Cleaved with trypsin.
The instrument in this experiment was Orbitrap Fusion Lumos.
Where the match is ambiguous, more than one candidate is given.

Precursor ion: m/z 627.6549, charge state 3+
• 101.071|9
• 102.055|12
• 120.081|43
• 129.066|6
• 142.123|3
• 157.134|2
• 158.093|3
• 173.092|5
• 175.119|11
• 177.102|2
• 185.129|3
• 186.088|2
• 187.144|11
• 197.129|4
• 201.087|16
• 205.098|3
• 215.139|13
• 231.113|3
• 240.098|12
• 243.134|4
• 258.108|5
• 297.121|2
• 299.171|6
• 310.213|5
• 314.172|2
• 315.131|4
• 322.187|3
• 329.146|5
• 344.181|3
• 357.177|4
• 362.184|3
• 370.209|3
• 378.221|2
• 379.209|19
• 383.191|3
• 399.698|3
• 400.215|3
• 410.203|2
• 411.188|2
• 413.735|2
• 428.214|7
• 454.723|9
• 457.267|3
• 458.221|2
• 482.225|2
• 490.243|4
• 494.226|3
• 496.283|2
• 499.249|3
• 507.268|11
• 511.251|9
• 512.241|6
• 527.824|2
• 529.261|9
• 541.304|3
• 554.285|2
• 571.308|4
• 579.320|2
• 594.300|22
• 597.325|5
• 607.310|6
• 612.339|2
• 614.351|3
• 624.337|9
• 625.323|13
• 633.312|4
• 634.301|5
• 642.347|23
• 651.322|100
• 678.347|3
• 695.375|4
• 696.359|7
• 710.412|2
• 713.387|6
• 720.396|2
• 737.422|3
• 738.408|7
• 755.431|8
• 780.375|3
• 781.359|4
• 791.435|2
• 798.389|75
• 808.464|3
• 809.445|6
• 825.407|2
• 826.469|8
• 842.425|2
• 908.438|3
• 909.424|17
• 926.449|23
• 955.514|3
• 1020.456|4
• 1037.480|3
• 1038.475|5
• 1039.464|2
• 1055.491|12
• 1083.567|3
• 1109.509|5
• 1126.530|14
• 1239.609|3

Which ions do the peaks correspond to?
y6 (651.322), y7 (798.389), imm F (120.081), y8 (926.449), b6 (642.347), y5 (594.300), y3 (379.209), y8-NH3 (909.424), internal AE (201.087), y10 (1126.530), b6-NH3 (625.323), b2 (215.139), y9 (1055.491), imm E (102.055), internal EQ-H2O (240.098), a2 (187.144), y4 (507.268), y1 (175.119), b6-H2O (624.337), y8-H2O++ (454.723), imm Q (101.071), b7 (755.431), b8 (826.469), b7-NH3 (738.408), internal LENA (428.214), internal NAL (299.171), b8-NH3 (809.445), internal AE-CO (173.092), internal EQ (258.108), y6-NH3 (634.301), b3-H2O (310.213), y9-NH3 (1038.475), y10-NH3 (1109.509), internal AEQ (329.146), b2-H2O (197.129), internal ENA (315.131), y7-NH3 (781.359), y6-H2O (633.312), internal LEN (357.177), y4-NH3 (490.243), internal LE (243.134), b5 (571.308), y2 (322.187), y1-NH3 (158.093), y7-H2O (780.375), b7-H2O (737.422), b9 (955.514), y9-H2O (1037.480), internal FG (205.098), y11 (1239.609), internal TLE (344.181), a6 (614.351), y7++ (399.698), b4 (457.267), y3-NH3 (362.184), internal NALA (370.209), b8-H2O (808.464), internal AL (185.129), y8-H2O (908.438), b10 (1083.567), internal NA (186.088), internal LAE (314.172), b5-NH3 (554.285), internal ENA-H2O (297.121), y15-NH3++ (825.407), internal AL-CO (157.134), internal FG-CO (177.102)

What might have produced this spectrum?
ITLENALAEQFGSQGFR
Confidence in the match: very high, 99%